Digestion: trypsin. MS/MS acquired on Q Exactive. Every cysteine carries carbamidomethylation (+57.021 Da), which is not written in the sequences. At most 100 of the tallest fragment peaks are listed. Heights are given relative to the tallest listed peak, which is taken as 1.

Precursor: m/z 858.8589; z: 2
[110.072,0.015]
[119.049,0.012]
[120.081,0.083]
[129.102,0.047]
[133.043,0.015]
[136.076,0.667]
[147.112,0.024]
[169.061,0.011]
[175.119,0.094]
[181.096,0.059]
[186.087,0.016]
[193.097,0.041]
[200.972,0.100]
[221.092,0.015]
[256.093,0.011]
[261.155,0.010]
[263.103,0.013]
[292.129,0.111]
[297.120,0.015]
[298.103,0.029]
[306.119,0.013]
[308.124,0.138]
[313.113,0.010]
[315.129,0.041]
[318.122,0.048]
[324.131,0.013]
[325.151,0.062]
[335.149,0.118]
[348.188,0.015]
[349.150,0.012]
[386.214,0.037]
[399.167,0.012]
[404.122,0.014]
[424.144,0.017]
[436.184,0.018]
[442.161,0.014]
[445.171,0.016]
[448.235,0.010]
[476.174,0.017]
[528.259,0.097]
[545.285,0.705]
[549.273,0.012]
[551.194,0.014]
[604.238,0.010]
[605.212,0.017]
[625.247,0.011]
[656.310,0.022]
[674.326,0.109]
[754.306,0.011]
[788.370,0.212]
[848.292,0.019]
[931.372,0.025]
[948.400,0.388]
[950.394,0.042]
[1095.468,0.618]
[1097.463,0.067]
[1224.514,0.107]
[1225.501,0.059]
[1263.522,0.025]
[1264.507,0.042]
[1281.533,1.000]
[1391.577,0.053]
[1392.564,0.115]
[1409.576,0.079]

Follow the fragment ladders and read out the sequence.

With a charge of 2+, the precursor at m/z 858.8589 amounts to 1715.703 Da as a neutral molecule.

Starting from water plus a proton (19.018), the y series reads from the C-terminus:
y1 175.119: +156.101 = R
y2 335.149: +160.030 = C(+57.02)
y3 448.235: +113.086 = L/I
y4 545.285: +97.050 = P
y5 674.326: +129.041 = E
y6 788.370: +114.044 = N
y7 948.400: +160.030 = C(+57.02)
y8 1095.468: +147.068 = F
y9 1224.514: +129.046 = E
y10 1281.533: +57.019 = G
Beyond the last y ion, up to the whole peptide (MH+): 435.18 = a gap, not read here

b series, reading in from the N-terminus, initial value a proton (1.007):
b? 308.124: +307.117 = a gap that could be C(+57.02) + F
b? 436.184: +128.060 = Q

What the steps support is [307.117 Da]QGEFCNEPLCR; they leave the rest open. L = Leu or Ile.

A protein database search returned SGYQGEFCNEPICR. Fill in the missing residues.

307.117: SGY, 307.117 by calculation
Whole peptide: calculated 1715.703 Da, measured 1715.703.

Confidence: almost certain
Fragment assignments: 1281.533 [y10], 545.285 [y4], 136.076 [immonium Y], 1095.468 [y8], 948.400 [y7], 788.370 [y6], 308.124 [b3], 335.149 [y2], 1392.564 [y11-NH3], 292.129 [internal YQ], 674.326 [y5], 1224.514 [y9], 528.259 [y4-NH3], 175.119 [y1], 120.081 [immonium F], 1391.577 [y11-H2O], 318.122 [y2-NH3], 1264.507 [y10-NH3], 315.129 [internal QGE], 193.097 [internal GY-CO], 931.372 [y7-NH3], 1263.522 [y10-H2O], 436.184 [b4], 476.174 [b5-NH3], 186.087 [internal QG], 221.092 [internal GY], 297.120 [internal QGE-H2O], 133.043 [immonium C(cam)], 551.194 [internal EFCN], 404.122 [internal CNE], 349.150 [internal GYQ], 448.235 [y3], 604.238 [b6-H2O]